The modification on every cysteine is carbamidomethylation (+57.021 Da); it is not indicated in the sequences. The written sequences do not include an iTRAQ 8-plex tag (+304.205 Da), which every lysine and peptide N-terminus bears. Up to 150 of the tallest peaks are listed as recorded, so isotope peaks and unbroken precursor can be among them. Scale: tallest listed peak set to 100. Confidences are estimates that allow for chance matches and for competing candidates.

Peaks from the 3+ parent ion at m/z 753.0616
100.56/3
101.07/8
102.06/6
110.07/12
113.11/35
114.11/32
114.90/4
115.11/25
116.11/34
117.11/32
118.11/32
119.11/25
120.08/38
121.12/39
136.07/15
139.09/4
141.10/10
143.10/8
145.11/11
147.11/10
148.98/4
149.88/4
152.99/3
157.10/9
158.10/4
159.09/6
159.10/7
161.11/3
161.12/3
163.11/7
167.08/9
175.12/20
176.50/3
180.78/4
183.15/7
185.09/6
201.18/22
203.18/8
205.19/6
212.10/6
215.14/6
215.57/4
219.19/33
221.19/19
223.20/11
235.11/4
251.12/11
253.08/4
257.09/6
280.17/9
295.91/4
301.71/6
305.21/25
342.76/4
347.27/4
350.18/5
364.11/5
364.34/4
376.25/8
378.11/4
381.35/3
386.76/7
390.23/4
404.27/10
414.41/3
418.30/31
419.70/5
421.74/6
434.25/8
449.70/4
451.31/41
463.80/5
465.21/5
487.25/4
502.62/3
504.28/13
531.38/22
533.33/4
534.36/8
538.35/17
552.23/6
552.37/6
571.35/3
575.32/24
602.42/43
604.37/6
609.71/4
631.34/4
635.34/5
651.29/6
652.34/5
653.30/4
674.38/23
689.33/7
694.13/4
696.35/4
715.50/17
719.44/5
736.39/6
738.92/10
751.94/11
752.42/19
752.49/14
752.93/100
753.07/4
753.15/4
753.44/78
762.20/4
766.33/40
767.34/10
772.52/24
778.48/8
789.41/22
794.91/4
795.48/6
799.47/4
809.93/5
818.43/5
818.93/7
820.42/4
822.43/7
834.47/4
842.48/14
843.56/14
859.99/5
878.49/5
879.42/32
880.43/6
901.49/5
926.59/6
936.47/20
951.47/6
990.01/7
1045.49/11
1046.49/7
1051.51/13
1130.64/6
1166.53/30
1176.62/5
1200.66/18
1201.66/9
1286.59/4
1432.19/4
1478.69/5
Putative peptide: ILAIGATM[+15.9949]DDFDVASLER
Reliability: 99%
Modified residues: oxidation on M8 | Chemical formula: C91[13C]7H161N24[15N]O33S | Theoretical neutral mass: 2256.1615 Da | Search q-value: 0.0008 | Protein match: D-3-phosphoglycerate dehydrogenase (PTTT1_LOCUS47964, A0A8J9X7U4) | Residues: 112-129 | Species: Phaeodactylum tricornutum | Measured neutral mass: 2256.163 Da
What each peak is: 175.12 y1 +R; 504.28 y4 +SLE; 575.32 y5 +A; 674.38 y6 +V; 789.41 y7 +D; 936.47 y8 +F; 1051.51 y9 +D; 1166.53 y10 +D; 418.30 b1 +I; 531.38 b2 +L; 602.42 b3 +A; 715.50 b4 +I; 772.52 b5 +G; 843.56 b6 +A; 487.25 y4-NH3; 926.59 b7-H2O; 364.11 internal-TM[+15.9949]D; 102.06 immonium E; 113.11 reporter ion; 114.11 reporter ion; 115.11 reporter ion; 116.11 reporter ion; 117.11 reporter ion; 118.11 reporter ion; 119.11 reporter ion; 121.12 reporter ion

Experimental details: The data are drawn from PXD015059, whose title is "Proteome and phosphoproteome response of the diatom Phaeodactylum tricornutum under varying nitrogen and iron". The sample derives from Phaeodactylum tricornutum. Recorded for this sample: material: cells. The protein sample was treated with trypsin for digestion. Run on LTQ Orbitrap Velos.